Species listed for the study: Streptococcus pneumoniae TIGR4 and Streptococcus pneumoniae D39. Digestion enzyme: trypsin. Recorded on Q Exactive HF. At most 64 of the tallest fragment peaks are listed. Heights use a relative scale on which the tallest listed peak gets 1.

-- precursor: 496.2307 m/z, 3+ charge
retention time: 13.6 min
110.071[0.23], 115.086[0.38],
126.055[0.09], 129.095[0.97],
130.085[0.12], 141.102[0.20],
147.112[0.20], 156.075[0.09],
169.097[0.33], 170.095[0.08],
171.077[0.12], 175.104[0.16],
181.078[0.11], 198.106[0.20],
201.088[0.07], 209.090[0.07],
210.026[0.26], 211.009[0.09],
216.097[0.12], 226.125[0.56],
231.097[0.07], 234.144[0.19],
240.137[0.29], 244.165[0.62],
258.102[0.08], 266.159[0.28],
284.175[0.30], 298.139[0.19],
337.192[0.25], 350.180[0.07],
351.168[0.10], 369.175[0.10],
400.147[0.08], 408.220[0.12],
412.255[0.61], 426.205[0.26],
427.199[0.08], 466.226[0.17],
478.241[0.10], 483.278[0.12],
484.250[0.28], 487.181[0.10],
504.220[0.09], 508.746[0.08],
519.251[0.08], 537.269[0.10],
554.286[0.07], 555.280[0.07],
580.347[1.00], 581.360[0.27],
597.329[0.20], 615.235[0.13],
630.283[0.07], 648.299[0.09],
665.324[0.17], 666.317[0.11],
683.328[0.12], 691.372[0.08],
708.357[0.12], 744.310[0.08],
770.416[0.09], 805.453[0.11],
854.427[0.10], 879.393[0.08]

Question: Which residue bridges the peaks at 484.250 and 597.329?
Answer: It works out to 113.079, which fits leucine or isoleucine (L/I) (residue mass 113.084).

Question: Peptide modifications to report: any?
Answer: No reportable modification.

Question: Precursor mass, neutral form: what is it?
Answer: 1485.670 Da, where the mass equals 3 times (m/z − 1.00728).

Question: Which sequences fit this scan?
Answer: {"QSSDSQEQLAEHK": "99%"}

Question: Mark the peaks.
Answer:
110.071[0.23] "immonium H", 115.086[0.38] "?",
126.055[0.09] "?", 129.095[0.97] "?",
130.085[0.12] "y1-NH3", 141.102[0.20] "?",
147.112[0.20] "y1", 156.075[0.09] "?",
169.097[0.33] "?", 170.095[0.08] "?",
171.077[0.12] "?", 175.104[0.16] "?",
181.078[0.11] "?", 198.106[0.20] "y3-H2O^2",
201.088[0.07] "?", 209.090[0.07] "?",
210.026[0.26] "?", 211.009[0.09] "?",
216.097[0.12] "b2", 226.125[0.56] "?",
231.097[0.07] "?", 234.144[0.19] "?",
240.137[0.29] "?", 244.165[0.62] "?",
258.102[0.08] "?", 266.159[0.28] "y2-H2O",
284.175[0.30] "y2", 298.139[0.19] "?",
337.192[0.25] "?", 350.180[0.07] "?",
351.168[0.10] "?", 369.175[0.10] "?",
400.147[0.08] "b4-H2O", 408.220[0.12] "?",
412.255[0.61] "?", 426.205[0.26] "?",
427.199[0.08] "?", 466.226[0.17] "?",
478.241[0.10] "?", 483.278[0.12] "?",
484.250[0.28] "y4", 487.181[0.10] "b5-H2O",
504.220[0.09] "?", 508.746[0.08] "?",
519.251[0.08] "?", 537.269[0.10] "?",
554.286[0.07] "?", 555.280[0.07] "?",
580.347[1.00] "?", 581.360[0.27] "?",
597.329[0.20] "y5", 615.235[0.13] "b6-H2O",
630.283[0.07] "?", 648.299[0.09] "?",
665.324[0.17] "?", 666.317[0.11] "?",
683.328[0.12] "?", 691.372[0.08] "?",
708.357[0.12] "y6-NH3", 744.310[0.08] "?",
770.416[0.09] "?", 805.453[0.11] "?",
854.427[0.10] "y7", 879.393[0.08] "?"

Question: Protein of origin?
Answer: Immunoglobulin A1 protease (iga, Q97QP7, Streptococcus pneumoniae), residues 268 to 280.